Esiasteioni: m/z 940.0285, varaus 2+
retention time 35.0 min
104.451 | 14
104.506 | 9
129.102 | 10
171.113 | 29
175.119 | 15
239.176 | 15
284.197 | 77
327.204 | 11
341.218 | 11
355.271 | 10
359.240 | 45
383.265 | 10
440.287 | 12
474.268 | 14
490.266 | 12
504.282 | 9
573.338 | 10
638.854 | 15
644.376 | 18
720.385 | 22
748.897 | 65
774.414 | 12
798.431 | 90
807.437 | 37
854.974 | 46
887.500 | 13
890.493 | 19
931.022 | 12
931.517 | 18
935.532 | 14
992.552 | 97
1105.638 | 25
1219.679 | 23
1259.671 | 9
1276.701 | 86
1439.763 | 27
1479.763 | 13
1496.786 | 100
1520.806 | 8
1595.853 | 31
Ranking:
#1 VAIVGYGNIGKYAVDALR [0.99]
Calculated mass: 1878.0363 Da | Mass error: +3.3 ppm | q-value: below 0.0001 | Species: Akkermansia muciniphila | Observed mass: 1878.042 Da | Residues whose order the peaks leave open: A16-L17
Identified fragments:
m/z 1496.786: y14
m/z 992.552: y9
m/z 798.431: y15(2+)
m/z 1276.701: y12
m/z 284.197: b3
m/z 748.897: y14(2+)
m/z 854.974: y16(2+)
m/z 359.240: y3
m/z 807.437: y7
m/z 1595.853: y15
m/z 171.113: b2
m/z 1439.763: y13
m/z 1105.638: y10
m/z 1219.679: y11
m/z 720.385: y13(2+)
m/z 890.493: y17(2+)
m/z 931.517: parent-NH3(2+)
m/z 644.376: y6
m/z 638.854: y12(2+)
m/z 175.119: y1
m/z 935.532: y8
m/z 474.268: y4
m/z 887.500: b9
m/z 1479.763: y14-NH3
m/z 774.414: b8
m/z 931.022: parent-H2O(2+)
m/z 440.287: b5
m/z 341.218: internal AIVG
m/z 355.271: a4
m/z 573.338: y5
m/z 383.265: b4
m/z 1259.671: y12-NH3
m/z 1520.806: b15

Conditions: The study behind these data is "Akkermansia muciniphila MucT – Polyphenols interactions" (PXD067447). Sample source (organism): Akkermansia muciniphila ATCC BAA-835. The study examines how the gut bacterium Akkermansia muciniphila MucT adapts at the proteome level to dietary proanthocyanidins, with attention to iron acquisition and xenosiderophore uptake. Cultures were grown in basal medium with cranberry PACs, grape skin PACs, urolithin A or a vehicle control, in triplicate, and harvested after 12 and 21 hours. Experimental condition: strain: MucT (ATCC BAA-835); material: cells; medium: basal medium; treatment: vehicle control; time: 21 h. The digestion used trypsin. The spectra come from Orbitrap Exploris 480, and fragmentation was by HCD.